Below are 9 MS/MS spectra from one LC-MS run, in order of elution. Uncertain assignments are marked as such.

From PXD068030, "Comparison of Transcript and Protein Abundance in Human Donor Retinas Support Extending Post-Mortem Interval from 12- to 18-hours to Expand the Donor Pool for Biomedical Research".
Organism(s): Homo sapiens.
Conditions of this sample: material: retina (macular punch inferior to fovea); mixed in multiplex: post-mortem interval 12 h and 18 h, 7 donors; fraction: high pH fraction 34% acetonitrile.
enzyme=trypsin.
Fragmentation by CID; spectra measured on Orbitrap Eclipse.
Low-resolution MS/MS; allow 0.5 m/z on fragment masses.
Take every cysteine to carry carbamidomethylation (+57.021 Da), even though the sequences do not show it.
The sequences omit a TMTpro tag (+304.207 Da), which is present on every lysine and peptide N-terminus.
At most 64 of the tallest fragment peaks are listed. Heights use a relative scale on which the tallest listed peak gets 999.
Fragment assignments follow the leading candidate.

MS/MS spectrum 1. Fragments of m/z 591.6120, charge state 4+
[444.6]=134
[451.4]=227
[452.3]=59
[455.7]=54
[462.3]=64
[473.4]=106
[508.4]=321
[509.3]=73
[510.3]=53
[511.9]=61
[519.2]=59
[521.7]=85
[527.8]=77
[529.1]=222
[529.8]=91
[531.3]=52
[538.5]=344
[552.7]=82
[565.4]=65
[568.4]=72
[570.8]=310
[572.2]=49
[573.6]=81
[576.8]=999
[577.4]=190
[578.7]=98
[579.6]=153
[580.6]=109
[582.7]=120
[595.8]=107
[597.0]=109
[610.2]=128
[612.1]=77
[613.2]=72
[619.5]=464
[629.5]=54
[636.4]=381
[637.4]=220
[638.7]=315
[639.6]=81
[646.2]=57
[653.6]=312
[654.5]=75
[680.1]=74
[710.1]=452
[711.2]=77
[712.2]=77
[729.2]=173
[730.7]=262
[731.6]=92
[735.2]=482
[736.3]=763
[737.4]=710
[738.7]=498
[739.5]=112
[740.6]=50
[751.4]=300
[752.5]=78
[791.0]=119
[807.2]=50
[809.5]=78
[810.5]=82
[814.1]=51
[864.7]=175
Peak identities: y1 +K = 451.4, y2 +G = 508.4, y4 +GA = 636.4, y5 +N[Deamidated] = 751.4, y7++ +GH = 473.4, y8++ +L = 529.8, y14++ = 814.1, b6++ = 597.0, b7++ +L = 653.6, b8++ +L = 710.1, b9++ +G = 738.7, b10++ +H = 807.2, b10+++ = 538.5, b11++ +N[Deamidated] = 864.7, b11+++ = 576.8, b13+++ +GA = 619.5, b14+++ +G = 638.7, y1 iso1 = 452.3, y2 iso1 = 509.3, y5 iso1 = 752.5
Hits:
#1 KGEVLGLLGHN[Deamidated]GAGK [50%]
#2 KGEVIGLLGHN[Deamidated]GAGK [50%]
Leucine and isoleucine cannot be told apart here.
Measured neutral mass: 2362.419 Da

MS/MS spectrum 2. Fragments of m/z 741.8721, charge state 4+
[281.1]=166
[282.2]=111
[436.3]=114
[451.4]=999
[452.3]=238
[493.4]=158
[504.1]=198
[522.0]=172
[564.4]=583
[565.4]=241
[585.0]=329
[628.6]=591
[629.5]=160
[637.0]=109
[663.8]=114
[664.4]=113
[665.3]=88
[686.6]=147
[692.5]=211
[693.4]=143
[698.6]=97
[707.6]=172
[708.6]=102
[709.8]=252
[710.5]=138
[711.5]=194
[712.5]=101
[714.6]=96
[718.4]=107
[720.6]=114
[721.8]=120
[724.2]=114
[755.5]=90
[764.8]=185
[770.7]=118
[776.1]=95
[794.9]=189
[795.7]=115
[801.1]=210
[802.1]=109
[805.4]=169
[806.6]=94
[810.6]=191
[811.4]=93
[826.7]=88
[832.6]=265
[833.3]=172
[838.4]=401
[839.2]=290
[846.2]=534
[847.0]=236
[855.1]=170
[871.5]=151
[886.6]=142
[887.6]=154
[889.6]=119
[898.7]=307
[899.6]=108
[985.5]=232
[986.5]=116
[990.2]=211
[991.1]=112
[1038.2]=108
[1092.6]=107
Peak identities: y1 +K = 451.4, y2 +L = 564.4, y3 +F = 711.5, y4 +C = 871.5, y7++ +PTV = 585.0, y8++ +S = 628.6, y10++ +SA = 707.6, y12++ +CT = 838.4, y15++ +GSC = 990.2, b4 = 755.5, b5 +M = 886.6, b6 +V = 985.5, b11++ = 776.1, b13++ +SA = 855.1, b14++ +S = 898.7, b13-H2O++ = 846.2, y1 iso1 = 452.3, y2 iso1 = 565.4, y3 iso1 = 712.5, b6 iso1 = 986.5
Hits:
#1 SYLSMVGSCCTSASPTVCFLK picked at isotope +1 [99%]
Monoisotopic mass: 2962.4558 Da | Measured neutral mass: 2963.459 Da (M+1 peak) | Order not shown by the fragments: S1-S4, G7-C9, C10-T11, S12-A13, P15-V17

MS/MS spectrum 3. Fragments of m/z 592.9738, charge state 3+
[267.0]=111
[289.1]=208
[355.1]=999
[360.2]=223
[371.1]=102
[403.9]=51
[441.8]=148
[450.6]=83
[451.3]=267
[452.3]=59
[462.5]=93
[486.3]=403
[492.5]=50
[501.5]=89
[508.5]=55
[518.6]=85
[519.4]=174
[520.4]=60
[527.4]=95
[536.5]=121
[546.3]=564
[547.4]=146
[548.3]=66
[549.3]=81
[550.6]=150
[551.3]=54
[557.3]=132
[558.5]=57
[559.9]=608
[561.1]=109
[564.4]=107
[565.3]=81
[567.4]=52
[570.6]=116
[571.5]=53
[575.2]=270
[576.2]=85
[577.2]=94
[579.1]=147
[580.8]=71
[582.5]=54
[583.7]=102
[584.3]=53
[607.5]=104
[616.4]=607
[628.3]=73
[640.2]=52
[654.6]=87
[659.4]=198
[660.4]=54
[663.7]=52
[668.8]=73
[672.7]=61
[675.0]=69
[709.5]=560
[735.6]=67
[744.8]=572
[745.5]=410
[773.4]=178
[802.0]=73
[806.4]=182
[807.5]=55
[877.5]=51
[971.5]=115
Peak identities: y3 +GGR = 289.1, y4 +A = 360.2, y5 +W = 546.3, y6 +L = 659.4, y7 +F = 806.4, y7++ = 403.9, y8 +A = 877.5, b6 = 971.5, b6++ = 486.3, b7++ +F = 559.9, b8++ +L = 616.4, b9++ +W = 709.5, b10++ +A = 744.8, b11++ +G = 773.4, b12++ +G = 802.0, b8-H2O++ = 607.5, y5 iso1 = 547.4, y6 iso1 = 660.4, y7 iso1 = 807.5
Hits:
#1 TMESFAFLWAGGR [90%]
Monoisotopic mass: 1775.8990 Da | Measured neutral mass: 1775.900 Da | Order not shown by the fragments: T1-F5

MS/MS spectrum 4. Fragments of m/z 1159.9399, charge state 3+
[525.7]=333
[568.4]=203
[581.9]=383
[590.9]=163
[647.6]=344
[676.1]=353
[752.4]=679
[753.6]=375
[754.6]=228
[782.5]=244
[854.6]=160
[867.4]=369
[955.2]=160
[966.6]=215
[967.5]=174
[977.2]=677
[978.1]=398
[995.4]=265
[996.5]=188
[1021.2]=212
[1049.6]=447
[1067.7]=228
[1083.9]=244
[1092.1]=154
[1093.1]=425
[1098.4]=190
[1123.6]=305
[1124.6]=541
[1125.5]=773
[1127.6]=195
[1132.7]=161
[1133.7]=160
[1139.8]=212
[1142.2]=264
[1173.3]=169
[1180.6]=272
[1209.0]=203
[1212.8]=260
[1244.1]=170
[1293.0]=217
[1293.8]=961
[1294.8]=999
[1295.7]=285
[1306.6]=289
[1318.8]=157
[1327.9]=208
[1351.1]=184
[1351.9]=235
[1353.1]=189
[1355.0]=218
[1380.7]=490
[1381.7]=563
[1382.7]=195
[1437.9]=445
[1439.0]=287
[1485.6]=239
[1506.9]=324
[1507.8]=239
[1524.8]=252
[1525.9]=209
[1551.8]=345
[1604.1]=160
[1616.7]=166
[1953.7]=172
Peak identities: y6 = 568.4, y8 +PS = 752.4, y9 +D = 867.4, y10 +Q[Deamidated] = 996.5, y11 +Q = 1124.6, y13 +GL = 1294.8, y14 +S = 1381.7, y16 +GI = 1551.8, y20++ = 977.2, y21++ +S = 1021.2, b5 = 782.5, b7 +AL = 966.6, b8 +T = 1067.7, b9 +L = 1180.6, b10 +L = 1293.8, b11++ +G = 676.1, b12 +S = 1437.9, b13 +S = 1524.8, b24++ = 1306.6, b31++ = 1604.1, b17-H2O++ = 955.2, b25-H2O++ = 1355.0, b19++ or b8-H2O = 1049.6, y13 iso1 = 1295.7, y14 iso1 = 1382.7, b12 iso1 = 1439.0, b13 iso1 = 1525.9
Hits:
#1 SGAYVALTLLGSSPSSMGISGLQQ[Deamidated]DPSPAGAPR [40%]
#2 SGAYVALTLLGSSPSSMGISGLQ[Deamidated]QDPSPAGAPR [30%]
#3 SGAYVALTLLGSSPSSMGISGLQQDPSPAGAPR picked at isotope +1 [25%]
Measured neutral mass: 3476.798 Da

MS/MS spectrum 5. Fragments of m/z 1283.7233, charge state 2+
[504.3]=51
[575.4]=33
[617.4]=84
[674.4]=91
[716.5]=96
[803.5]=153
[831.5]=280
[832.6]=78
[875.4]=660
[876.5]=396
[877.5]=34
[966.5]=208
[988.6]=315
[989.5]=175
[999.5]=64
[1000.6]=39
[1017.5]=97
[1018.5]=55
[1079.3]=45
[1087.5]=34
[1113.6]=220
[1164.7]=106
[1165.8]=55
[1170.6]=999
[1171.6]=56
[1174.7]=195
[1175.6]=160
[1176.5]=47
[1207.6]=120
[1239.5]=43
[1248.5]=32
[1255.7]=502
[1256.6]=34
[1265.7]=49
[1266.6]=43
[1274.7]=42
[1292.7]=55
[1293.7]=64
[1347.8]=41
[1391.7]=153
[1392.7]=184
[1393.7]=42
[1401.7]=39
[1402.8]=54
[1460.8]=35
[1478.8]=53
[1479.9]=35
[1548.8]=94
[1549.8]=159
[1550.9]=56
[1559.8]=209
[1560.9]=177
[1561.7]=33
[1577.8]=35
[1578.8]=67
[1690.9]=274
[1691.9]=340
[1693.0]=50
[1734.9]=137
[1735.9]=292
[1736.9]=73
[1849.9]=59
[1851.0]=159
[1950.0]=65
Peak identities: y8 = 875.4, y9 +L = 988.6, y10 +V = 1087.5, y11 +S = 1174.7, y13 +QV = 1401.7, y14 +F = 1548.8, y16 +SV = 1734.9, y17 +D = 1849.9, b2 +QA = 504.3, b3 +L = 617.4, b4 +V = 716.5, b5 +D = 831.5, b7 +SV = 1017.5, b8 +F = 1164.7, b9 +Q = 1292.7, b10 +V = 1391.7, b11 +S = 1478.8, b12 +V = 1577.8, b13 +L = 1690.9, y12-H2O = 1255.7, b7-H2O = 999.5, b11-H2O = 1460.8, b12-H2O = 1559.8, a5 = 803.5, a12 = 1549.8, y18-H2O++ or y18-NH3++ = 966.5, b5 iso1 = 832.6, y8 iso1 = 876.5, b7 iso1 = 1018.5, b8 iso1 = 1165.8, y11 iso1 = 1175.6, b11 iso1 = 1479.9, b13 iso1 = 1691.9
Hits:
#1 QALVDSVFQVSVLPGNVGYLR picked at isotope +1 [95%]
Monoisotopic mass: 2564.4287 Da | Measured neutral mass: 2565.432 Da (M+1 peak) | Order not shown by the fragments: Q1-A2, S6-V7, P14-R21

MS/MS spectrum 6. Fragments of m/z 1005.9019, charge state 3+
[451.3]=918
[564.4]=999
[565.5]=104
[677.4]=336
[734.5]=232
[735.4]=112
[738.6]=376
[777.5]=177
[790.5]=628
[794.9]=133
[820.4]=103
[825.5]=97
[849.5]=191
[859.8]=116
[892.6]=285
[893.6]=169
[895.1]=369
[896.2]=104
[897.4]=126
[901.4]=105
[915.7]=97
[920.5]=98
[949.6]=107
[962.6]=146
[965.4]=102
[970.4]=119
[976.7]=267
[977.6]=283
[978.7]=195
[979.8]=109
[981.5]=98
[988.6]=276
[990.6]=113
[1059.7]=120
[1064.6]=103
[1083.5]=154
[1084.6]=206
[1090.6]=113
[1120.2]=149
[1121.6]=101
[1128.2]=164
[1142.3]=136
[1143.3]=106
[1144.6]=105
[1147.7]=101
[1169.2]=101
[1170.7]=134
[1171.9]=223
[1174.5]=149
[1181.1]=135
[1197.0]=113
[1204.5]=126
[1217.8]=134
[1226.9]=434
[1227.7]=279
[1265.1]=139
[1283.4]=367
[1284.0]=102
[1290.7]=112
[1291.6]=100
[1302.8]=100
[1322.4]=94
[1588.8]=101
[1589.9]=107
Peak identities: y1 +K = 451.3, y2 +L = 564.4, y3 +I = 677.4, y4 +G = 734.5, y5 +N[Deamidated] = 849.5, y6 +A = 920.5, y7 +G = 977.6, y8 +S = 1064.6, y9 +Y = 1227.7, b5 = 892.6, b7 +PT = 1090.6, b9 +SI = 1290.7, b11++ +NA = 738.6, b12 +I = 1588.8, b12++ = 794.9, b14++ +EA = 895.1, b15++ +Y = 976.7, b18++ +SGA = 1084.6, b21++ +N[Deamidated]GI = 1226.9, b22++ +L = 1283.4, b21-H2O++ = 1217.8, y2 iso1 = 565.5, y4 iso1 = 735.4, b5 iso1 = 893.6, y7 iso1 = 978.7, b9 iso1 = 1291.6, b12 iso1 = 1589.9
Hits:
#1 IITM[Oxidation]LPTSINAIEAYSGAN[Deamidated]GILK [95%]
Monoisotopic mass: 3014.6859 Da | Measured neutral mass: 3014.684 Da | Order not shown by the fragments: I1-L5, P6-T7, S8-I9, N10-A11, E13-A14

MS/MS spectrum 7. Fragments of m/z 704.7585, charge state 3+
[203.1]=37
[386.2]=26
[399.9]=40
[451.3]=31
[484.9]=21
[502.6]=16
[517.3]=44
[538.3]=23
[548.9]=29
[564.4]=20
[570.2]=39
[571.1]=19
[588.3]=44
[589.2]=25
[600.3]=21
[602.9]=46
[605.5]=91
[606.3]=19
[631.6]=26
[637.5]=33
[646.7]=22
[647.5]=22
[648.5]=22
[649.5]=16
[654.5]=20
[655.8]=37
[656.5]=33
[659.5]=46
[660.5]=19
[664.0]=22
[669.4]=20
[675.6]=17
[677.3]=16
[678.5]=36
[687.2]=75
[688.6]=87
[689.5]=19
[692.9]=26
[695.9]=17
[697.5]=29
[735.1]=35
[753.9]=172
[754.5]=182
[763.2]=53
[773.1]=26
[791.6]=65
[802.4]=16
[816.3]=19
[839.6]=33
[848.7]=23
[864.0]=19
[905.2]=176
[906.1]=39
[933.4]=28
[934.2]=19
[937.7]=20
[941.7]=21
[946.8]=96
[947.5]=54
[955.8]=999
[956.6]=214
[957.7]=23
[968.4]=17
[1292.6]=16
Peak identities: y2 +PS = 203.1, y6 = 588.3, y8 +TL = 802.4, b2 +LV = 517.3, b8++ = 605.5, b11++ +TTL = 763.2, b12++ +G = 791.6, b13++ +N = 848.7, b14++ +L = 905.2, b15++ +T = 955.8, b10-H2O++ = 697.5, b11-H2O++ = 753.9, b15-H2O++ = 946.8
Hits:
#1 LVPLQIQLTTLGNLTPS [90%]
Monoisotopic mass: 2111.2526 Da | Measured neutral mass: 2111.254 Da | Order not shown by the fragments: L1-V2, P3-L8, T10-L11, P16-S17

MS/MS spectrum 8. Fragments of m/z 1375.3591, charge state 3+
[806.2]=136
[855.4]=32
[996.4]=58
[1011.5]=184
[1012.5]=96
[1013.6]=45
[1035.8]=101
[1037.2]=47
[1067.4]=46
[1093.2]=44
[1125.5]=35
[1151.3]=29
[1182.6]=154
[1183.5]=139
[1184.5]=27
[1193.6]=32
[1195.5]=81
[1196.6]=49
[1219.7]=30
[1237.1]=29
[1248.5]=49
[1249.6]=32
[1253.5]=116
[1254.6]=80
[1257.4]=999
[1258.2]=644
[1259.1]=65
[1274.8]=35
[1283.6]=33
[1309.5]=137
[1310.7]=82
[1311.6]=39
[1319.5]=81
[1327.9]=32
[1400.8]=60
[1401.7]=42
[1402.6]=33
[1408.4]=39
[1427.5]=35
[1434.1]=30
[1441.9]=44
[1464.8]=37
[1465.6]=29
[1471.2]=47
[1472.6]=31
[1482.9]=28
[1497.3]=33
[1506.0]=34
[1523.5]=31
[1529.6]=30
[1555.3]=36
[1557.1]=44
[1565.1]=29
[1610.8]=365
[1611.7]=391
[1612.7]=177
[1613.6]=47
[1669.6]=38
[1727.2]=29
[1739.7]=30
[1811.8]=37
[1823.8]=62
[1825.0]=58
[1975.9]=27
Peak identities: y8 = 1011.5, y9 +N = 1125.5, y10 +G = 1182.6, y11 +A = 1253.5, y12 +F = 1400.8, y14 +PL = 1610.8, y14++ = 806.2, y16 +NV = 1823.8, y19++ +MMV = 1093.2, y26++ = 1464.8, b6 = 996.4, b7 +A = 1067.4, b8 +Q = 1195.5, b9 +N = 1309.5, b13 = 1739.7, b20++ = 1257.4, b24++ = 1471.2, y8 iso1 = 1012.5, y10 iso1 = 1183.5, b8 iso1 = 1196.6, y11 iso1 = 1254.6, b9 iso1 = 1310.7, y12 iso1 = 1401.7, y14 iso1 = 1611.7, y16 iso1 = 1825.0
Hits:
#1 SMMQTLAQNPDFAAQMMVNVPLFAGNPQLQEQLR picked at isotope +1 [85%]
#2 another sequence or form [15%]
Monoisotopic mass: 4122.0484 Da | Measured neutral mass: 4123.055 Da (M+1 peak) | Order not shown by the fragments: S1-L6, P10-A13, A14-Q15, M16-V18, N19-V20, P21-L22, P27-R34

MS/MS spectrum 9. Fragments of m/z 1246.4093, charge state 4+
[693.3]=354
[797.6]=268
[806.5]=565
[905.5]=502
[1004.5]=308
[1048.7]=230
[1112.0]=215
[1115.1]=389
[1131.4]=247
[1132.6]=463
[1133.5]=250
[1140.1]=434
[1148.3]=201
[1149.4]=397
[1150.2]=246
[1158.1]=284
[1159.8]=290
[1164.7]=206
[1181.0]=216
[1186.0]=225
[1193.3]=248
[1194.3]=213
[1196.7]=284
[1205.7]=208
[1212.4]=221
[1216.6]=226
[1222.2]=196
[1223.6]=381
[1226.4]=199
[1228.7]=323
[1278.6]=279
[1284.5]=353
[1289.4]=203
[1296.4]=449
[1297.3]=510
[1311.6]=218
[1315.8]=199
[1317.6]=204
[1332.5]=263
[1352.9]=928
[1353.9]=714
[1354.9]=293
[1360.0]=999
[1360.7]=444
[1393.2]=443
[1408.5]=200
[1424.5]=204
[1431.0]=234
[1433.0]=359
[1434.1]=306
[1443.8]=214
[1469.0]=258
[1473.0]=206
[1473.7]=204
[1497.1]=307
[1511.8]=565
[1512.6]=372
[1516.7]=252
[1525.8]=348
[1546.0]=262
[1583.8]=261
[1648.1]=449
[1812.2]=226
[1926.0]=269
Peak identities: y3 +NQK = 693.3, y4 +L = 806.5, y5 +V = 905.5, y6 +V = 1004.5, y7 +Q = 1132.6, y9 +QV = 1360.0, y10 +N = 1473.7, b18++ = 1158.1, b20++ +YL = 1296.4, b21++ +L = 1352.9, b22++ +C = 1433.0, b23++ +W = 1525.8, b28++ = 1812.2, y7 iso1 = 1133.5
Hits:
#1 LVSSVFELQQLVEGHQESYLLCWDQSQNQVQVVLNQK picked at isotope +1 [80%]
#2 another sequence or form [20%]
Measured neutral mass: 4981.608 Da (M+1 peak)